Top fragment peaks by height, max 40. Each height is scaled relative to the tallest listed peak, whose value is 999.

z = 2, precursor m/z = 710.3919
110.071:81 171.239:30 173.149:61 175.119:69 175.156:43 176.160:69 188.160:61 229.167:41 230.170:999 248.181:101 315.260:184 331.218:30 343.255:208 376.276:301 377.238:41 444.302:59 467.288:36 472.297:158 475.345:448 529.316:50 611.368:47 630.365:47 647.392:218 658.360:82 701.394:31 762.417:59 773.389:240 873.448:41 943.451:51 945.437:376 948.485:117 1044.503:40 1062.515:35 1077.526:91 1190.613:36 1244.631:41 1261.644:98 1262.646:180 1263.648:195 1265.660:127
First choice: (+229.16)-LEGEDGDVK(+229.16)
How sure: 99%
PTMs: a TMT 6/10/11-plex tag on the N-terminus and a TMT 6/10/11-plex tag on K9
Calculated monoisotopic mass: 1418.7659 Da
Share of listed intensity explained: 71%
Source protein: Isoform 3 of Ligand-dependent corepressor (LCOR, Q96JN0-3)
Measured neutral mass: 1418.769 Da
Residues the ladder does not order: G6-D7
Assigned peaks:
110.071 81 unassigned
171.239 30 unassigned
173.149 61 unassigned
175.119 69 unassigned
175.156 43 unassigned
176.160 69 unassigned
188.160 61 unassigned
229.167 41 unassigned
230.170 999 intact tag
248.181 101 unassigned
315.260 184 a1
331.218 30 unassigned
343.255 208 b1
376.276 301 y1
377.238 41 unassigned
444.302 59 a2
467.288 36 unassigned
472.297 158 b2
475.345 448 y2
529.316 50 b3
611.368 47 unassigned
630.365 47 y4-NH3
647.392 218 y4
658.360 82 b4
701.394 31 unassigned
762.417 59 y5
773.389 240 b5
873.448 41 y6-H2O
943.451 51 unassigned
945.437 376 b7
948.485 117 y7
1044.503 40 b8
1062.515 35 unassigned
1077.526 91 y8
1190.613 36 unassigned
1244.631 41 unassigned
1261.644 98 unassigned
1262.646 180 unassigned
1263.648 195 unassigned
1265.660 127 unassigned

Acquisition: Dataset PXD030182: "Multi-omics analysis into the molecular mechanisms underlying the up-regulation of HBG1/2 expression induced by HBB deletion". In terms of species, the sample is from Homo sapiens. Sample conditions: strain: HUDEP2; material: cells; mixed conditions: wild type and HBB knockout. Digested with trypsin. Which instrument and fragmentation? LTQ Orbitrap and HCD.